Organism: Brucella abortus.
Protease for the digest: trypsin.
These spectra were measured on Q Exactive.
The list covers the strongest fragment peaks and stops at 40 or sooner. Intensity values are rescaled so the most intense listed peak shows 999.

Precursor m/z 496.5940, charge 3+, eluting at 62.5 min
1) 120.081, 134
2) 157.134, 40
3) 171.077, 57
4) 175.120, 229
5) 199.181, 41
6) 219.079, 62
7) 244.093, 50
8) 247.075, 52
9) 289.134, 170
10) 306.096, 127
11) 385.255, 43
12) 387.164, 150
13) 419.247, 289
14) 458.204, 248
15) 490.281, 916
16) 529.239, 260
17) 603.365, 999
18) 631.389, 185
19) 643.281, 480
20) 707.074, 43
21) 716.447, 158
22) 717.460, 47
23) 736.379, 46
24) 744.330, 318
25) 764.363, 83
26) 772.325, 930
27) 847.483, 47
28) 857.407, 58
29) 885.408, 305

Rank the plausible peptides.
RDDAANELLAIMR [99%]

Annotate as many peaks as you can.
y1 175.120, internal NE 244.093, y2-NH3 289.134, b3 387.164, y3 419.247, b4 458.204, y4 490.281, b5 529.239, y5 603.365, b6 643.281, y6 716.447, a7 744.330, b7 772.325, b8 885.408

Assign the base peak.
It is y5 at m/z 603.365: the last 5 residues (LAIMR), charge 1+.

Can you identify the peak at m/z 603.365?
m/z 603.365 represents y5, namely the last 5 residues (LAIMR), charge 1+.

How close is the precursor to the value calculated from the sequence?
The theoretical m/z is 496.5927, which gives an error of +2.7 ppm.

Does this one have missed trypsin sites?
missed=1; after R1.